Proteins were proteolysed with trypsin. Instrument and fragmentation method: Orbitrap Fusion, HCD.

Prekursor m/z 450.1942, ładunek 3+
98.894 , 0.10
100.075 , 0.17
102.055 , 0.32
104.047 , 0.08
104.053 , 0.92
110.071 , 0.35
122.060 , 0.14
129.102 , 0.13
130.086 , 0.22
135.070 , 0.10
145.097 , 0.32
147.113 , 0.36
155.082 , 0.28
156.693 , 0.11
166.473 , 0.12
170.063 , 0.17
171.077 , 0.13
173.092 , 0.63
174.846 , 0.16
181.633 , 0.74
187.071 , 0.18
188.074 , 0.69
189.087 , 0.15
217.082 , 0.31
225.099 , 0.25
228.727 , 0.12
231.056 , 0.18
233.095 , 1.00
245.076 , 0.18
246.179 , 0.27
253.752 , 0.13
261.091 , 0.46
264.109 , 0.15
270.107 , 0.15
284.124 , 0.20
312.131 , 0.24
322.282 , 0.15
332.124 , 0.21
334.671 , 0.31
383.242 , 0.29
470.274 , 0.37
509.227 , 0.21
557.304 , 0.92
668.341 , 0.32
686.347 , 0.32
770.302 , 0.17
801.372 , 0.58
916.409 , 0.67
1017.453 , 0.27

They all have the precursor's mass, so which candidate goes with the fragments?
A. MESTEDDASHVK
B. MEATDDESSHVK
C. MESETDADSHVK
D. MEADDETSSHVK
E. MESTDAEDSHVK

The peptide is MEATDDESSHVK (B).

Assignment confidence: almost certain, 99%
Assigned peaks:
* 233.095 = a2
* 104.053 = Imm-M
* 557.304 = y5
* 916.409 = y8
* 173.092 = int. AT
* 801.372 = y7
* 261.091 = b2
* 470.274 = y4
* 147.113 = y1
* 110.071 = Imm-H
* 102.055 = Imm-E
* 668.341 = y6-H2O
* 686.347 = y6
* 145.097 = int. AT-CO
* 334.671 = y6-H2O²⁺
* 217.082 = int. TD
* 383.242 = y3
* 155.082 = int. AT-H2O
* 246.179 = y2
* 1017.453 = y9
* 225.099 = int. SH
* 312.131 = int. SSH
* 130.086 = y1-NH3
* 332.124 = b3
* 509.227 = y9²⁺
* 245.076 = int. DE
* 189.087 = int. TD-CO
* 129.102 = y1-H2O